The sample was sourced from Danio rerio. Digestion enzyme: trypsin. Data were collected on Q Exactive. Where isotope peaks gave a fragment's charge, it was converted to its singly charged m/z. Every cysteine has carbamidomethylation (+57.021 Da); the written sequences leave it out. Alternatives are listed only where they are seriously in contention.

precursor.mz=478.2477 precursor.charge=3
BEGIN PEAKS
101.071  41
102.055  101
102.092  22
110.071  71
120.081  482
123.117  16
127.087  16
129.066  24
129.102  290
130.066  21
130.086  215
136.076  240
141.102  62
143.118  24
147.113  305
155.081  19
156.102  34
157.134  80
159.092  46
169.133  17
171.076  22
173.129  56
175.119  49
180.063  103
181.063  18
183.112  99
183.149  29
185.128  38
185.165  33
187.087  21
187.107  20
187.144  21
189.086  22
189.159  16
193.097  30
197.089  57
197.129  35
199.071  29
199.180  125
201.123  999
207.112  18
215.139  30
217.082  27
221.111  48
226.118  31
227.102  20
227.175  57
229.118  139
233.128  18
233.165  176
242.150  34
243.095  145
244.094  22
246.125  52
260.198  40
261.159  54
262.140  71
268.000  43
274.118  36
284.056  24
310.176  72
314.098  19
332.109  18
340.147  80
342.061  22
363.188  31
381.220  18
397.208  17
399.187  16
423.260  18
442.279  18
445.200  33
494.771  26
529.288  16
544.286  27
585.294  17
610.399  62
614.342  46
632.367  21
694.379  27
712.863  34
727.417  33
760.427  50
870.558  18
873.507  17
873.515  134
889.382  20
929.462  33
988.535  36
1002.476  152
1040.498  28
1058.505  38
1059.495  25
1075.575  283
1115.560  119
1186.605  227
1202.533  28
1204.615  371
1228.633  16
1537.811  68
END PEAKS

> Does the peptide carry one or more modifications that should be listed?
None to report.

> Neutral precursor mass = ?
1431.721 Da, found by subtracting 1.00728 from the m/z and multiplying the difference by 3.

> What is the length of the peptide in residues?
12 residues in total.

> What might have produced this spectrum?
1. DLESDIQRLTDK | high, 99%

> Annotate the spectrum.
201.123  a2
1204.615  y10
147.113  y1
129.102  y1-H2O
1075.575  y9
1186.605  y10-H2O
130.086  y1-NH3
229.118  b2
873.515  y7
102.055  immonium E
340.147  b3-H2O
262.140  y2
760.427  y6
101.071  immonium Q
988.535  y8
197.129  internal-LT-H2O
242.150  internal-IQ
445.200  b4
363.188  y3
215.139  internal-LT
199.071  internal-ES-H2O
217.082  internal-ES
494.771  y8++
189.086  internal-ES-CO
632.367  y5
187.144  internal-LT-CO
314.098  internal-ESD-H2O
332.109  internal-ESD
529.288  y9-H2O++

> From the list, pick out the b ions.
b2 and b4.

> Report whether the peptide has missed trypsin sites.
1; cleavage was missed after R8.

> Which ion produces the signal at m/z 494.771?
Ion: y8++. m/z: 494.771. Corresponds to the last 8 residues (DIQRLTDK), charge 2+.

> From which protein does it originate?
Mitofusin-1b isoform X1 (mfn1b, A0AC58GPJ5), residues 697 to 708.